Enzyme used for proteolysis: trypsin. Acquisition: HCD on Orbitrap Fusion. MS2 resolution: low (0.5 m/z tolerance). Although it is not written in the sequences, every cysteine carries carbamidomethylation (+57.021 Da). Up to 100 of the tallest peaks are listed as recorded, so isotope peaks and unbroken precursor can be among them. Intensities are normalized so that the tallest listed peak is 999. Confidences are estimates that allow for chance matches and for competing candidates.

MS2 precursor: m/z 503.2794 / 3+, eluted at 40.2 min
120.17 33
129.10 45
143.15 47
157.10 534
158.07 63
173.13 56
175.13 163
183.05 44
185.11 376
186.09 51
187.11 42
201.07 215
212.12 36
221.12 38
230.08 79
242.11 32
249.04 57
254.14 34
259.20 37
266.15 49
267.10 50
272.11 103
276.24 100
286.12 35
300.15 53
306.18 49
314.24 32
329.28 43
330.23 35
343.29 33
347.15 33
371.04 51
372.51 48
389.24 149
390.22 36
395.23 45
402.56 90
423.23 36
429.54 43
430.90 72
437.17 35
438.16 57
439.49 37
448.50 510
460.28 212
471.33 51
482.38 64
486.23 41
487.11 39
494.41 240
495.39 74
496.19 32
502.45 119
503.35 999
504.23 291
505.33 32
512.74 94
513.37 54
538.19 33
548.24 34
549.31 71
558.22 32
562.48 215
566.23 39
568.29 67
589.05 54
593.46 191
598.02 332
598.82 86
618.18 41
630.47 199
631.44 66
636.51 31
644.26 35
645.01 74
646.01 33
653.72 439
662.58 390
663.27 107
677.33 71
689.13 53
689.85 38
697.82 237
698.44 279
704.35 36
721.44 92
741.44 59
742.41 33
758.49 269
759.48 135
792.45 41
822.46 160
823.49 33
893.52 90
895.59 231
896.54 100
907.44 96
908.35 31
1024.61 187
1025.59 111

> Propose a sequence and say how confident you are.
  LAEAVEHQQLLTR [99%]

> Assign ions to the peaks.
175.13: y1 | 276.24: y2 | 389.24: y3 | 630.47: y5 | 758.49: y6 | 895.59: y7 | 448.50: y7++ | 1024.61: y8 | 512.74: y8++ | 562.48: y9++ | 598.02: y10++ | 662.58: y11++ | 697.82: y12++ | 185.11: b2 | 314.24: b3 | 259.20: y2-NH3 | 741.44: y6-NH3 | 589.05: y10-H2O++ | 430.90: b8-H2O++ | 286.12: a3 | 157.10: a2 or y1-H2O | 390.22: y3 M+1 | 631.44: y5 M+1 | 742.41: y6-NH3 M+1 | 759.48: y6 M+1 | 896.54: y7 M+1 | 1025.59: y8 M+1

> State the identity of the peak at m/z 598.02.
m/z 598.02 is identified as y10++, representing the last 10 residues (AVEHQQLLTR), charge 2+.